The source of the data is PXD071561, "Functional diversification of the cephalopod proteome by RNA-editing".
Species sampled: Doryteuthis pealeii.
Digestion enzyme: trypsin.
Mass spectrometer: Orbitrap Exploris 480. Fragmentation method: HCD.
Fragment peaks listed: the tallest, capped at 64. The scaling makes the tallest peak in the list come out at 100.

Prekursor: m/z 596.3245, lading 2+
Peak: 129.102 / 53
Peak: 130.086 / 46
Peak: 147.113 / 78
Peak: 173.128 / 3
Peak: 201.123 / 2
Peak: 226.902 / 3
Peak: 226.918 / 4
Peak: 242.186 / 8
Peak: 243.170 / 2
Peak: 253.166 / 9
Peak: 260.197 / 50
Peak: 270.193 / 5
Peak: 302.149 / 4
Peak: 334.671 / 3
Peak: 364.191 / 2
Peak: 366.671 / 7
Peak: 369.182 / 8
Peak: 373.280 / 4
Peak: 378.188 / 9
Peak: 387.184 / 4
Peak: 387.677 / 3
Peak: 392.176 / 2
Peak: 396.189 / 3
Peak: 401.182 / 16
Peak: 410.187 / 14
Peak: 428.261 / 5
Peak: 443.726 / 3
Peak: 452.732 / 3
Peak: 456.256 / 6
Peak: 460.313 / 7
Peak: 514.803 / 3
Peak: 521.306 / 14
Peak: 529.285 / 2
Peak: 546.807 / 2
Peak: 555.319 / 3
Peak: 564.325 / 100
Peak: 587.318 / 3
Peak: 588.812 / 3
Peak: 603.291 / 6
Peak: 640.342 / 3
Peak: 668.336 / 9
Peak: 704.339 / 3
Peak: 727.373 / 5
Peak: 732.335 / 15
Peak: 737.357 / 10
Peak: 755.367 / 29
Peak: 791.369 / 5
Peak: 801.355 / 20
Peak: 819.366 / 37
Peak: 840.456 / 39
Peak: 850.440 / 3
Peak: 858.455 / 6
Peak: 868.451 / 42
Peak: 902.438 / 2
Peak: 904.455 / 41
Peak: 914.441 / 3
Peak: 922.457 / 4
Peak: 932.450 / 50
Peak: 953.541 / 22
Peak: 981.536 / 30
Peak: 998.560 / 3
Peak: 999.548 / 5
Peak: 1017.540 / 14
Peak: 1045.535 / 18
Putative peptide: LRGEM[Oxidation]ESILK (99%)
Modified residues: oxidation on M5 | Molecular formula: C50H90N14O17S | Mass error: +1.3 ppm | Precursor neutral mass: 1190.634 Da | Order taken from the database: L1-R2, G3-E4
Assigned peaks:
parent-CH4SO 2+ 564.325
y1 147.113
y1-H2O 129.102
y2 260.197
b8 932.450
y1-NH3 130.086
b8-CH4SO 868.451
a8 904.455
b7 819.366
b9-CH4SO 981.536
b7-CH4SO 755.367
b7-H2O 801.355
b9 1045.535
b7-H2O 2+ 401.182
b6 732.335
b7 2+ 410.187
a9 1017.540
b6-CH4SO 668.336
b2-NH3 253.166
y2-H2O 242.186
b6 2+ 366.671
y4 460.313
b4 456.256
y8-CH4SO 858.455
b5 603.291
a4 428.261
a7 791.369
b2 270.193
y8 922.457
y3 373.280
b5 2+ 302.149
b8-H2O 914.441
parent-H2O 2+ 587.318
a6 704.339
int. SI-CO 173.128
int. SI 201.123
y2-NH3 243.170